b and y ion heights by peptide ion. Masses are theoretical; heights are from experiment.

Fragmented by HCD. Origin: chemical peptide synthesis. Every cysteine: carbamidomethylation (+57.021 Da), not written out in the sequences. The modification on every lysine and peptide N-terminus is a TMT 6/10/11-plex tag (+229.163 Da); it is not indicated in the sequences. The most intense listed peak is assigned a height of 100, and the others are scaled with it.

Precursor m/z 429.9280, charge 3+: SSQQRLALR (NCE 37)
175.12;100% = y1
288.20;18% = y2
314.72;2% = y5++
317.20;15% = b1
359.24;38% = y3
378.75;2% = y6++
404.23;40% = b2
408.73;34% = b5++
442.77;3% = y7++
465.27;17% = b6++
472.32;62% = y4
486.29;14% = y8++
500.79;50% = b7++
532.29;43% = b3
557.33;26% = b8++
660.35;15% = b4
816.45;3% = b5
929.54;8% = b6
1000.57;3% = b7

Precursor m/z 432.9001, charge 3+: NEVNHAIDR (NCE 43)
175.12;76% = y1
290.15;12% = y2
306.17;9% = y5++
344.21;42% = b1
403.23;33% = y3
412.22;3% = b5++
412.72;2% = y7++
473.26;100% = b2
474.27;71% = y4
572.32;29% = b3
611.33;10% = y5
686.37;33% = b4
725.37;5% = y6

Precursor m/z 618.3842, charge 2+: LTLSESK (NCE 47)
343.25;100% = b1
376.28;64% = y1
444.30;84% = b2
463.31;53% = y2
557.39;23% = b3
592.35;17% = y3
644.42;21% = b4
679.38;34% = y4
773.46;11% = b5
792.47;11% = y5
860.49;4% = b6
893.51;11% = y6

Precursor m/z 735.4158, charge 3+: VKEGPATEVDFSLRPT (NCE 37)
120.07;3% = y1
217.12;44% = y2
329.24;25% = b1
343.75;14% = b2++
373.22;6% = y3
408.27;52% = b3++
436.78;48% = b4++
485.31;14% = b5++
486.30;7% = y4
520.83;45% = b6++
571.35;30% = b7++
573.34;12% = y5
635.87;74% = b8++
685.41;26% = b9++
720.40;77% = y6
742.92;100% = b10++
815.54;6% = b3
816.46;13% = b11++
835.43;20% = y7
859.97;10% = b12++
872.56;8% = b4
916.51;10% = b13++
934.50;19% = y8
938.50;10% = y15++
994.56;10% = b14++
1063.54;10% = y9
1164.59;10% = y10
1235.63;6% = y11
1332.68;6% = y12
1389.70;9% = y13
1518.74;3% = y14

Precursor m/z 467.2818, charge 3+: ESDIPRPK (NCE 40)
237.17;5% = y2++
359.21;9% = b1
363.74;11% = y4++
376.28;31% = y1
420.29;51% = y5++
446.24;7% = b2
464.26;5% = b6++
473.33;60% = y2
521.32;7% = y7++
561.27;100% = b3
674.36;14% = b4
726.48;3% = y4
1041.63;2% = y7

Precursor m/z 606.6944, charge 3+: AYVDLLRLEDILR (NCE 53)
175.12;100% = y1
288.20;11% = y2
301.21;49% = b1
401.29;40% = y3
464.27;40% = b2
516.31;7% = y4
530.82;3% = b7++
563.34;11% = b3
570.86;2% = y9++
645.36;5% = y5
651.88;2% = b9++
678.37;57% = b4
709.40;5% = b10++
758.44;7% = y6
759.44;2% = y12++
791.45;7% = b5
904.53;2% = b6

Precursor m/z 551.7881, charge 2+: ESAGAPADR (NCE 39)
175.12;100% = y1
359.21;23% = b1
446.24;12% = b2
458.24;9% = y4
517.28;10% = b3
574.30;34% = b4
645.34;77% = b5
657.33;8% = y7
744.36;32% = y8
813.43;11% = b7
928.46;38% = b8

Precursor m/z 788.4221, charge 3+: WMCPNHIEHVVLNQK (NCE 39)
376.28;60% = y1
416.25;22% = b1
504.33;31% = y2
528.24;94% = b6++
533.83;6% = y7++
547.29;33% = b2
584.78;16% = b7++
618.38;60% = y3
649.30;80% = b8++
707.32;55% = b3
717.83;44% = b9++
731.46;61% = y4
830.53;73% = y5
918.42;100% = b5
929.60;20% = y6
1055.48;30% = b6
1066.66;12% = y7
1168.56;10% = b7
1195.70;15% = y8
1297.60;14% = b8

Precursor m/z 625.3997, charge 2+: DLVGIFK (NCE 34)
345.20;100% = b1
376.28;14% = y1
458.28;16% = b2
523.34;17% = y2
557.35;12% = b3
614.37;7% = b4
636.43;4% = y3
693.45;20% = y4
727.46;9% = b5
792.52;14% = y5
874.52;5% = b6
905.60;68% = y6

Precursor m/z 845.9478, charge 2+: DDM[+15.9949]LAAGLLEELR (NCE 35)
175.12;71% = y1
288.20;79% = y2
345.20;51% = b1
417.25;26% = y3
460.22;100% = b2
546.29;4% = y4
607.26;9% = b3
659.37;8% = y5
720.34;5% = b4
791.38;11% = b5
829.48;14% = y7
862.42;7% = b6
900.51;20% = y8
919.44;14% = b7
971.55;22% = y9
1032.52;12% = b8
1084.64;15% = y10
1145.61;3% = b9
1231.67;4% = y11
1274.65;3% = b10

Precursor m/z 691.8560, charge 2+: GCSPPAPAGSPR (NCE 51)
175.12;39% = y1
272.17;33% = y2
287.19;48% = b1
292.66;3% = y6++
359.20;6% = y3
416.23;7% = y4
425.23;5% = y9++
447.22;65% = b2
487.26;5% = y5
534.25;100% = b3
584.32;20% = y6
631.31;5% = b4
655.35;5% = y7
752.40;15% = y8
799.40;16% = b6
849.46;18% = y9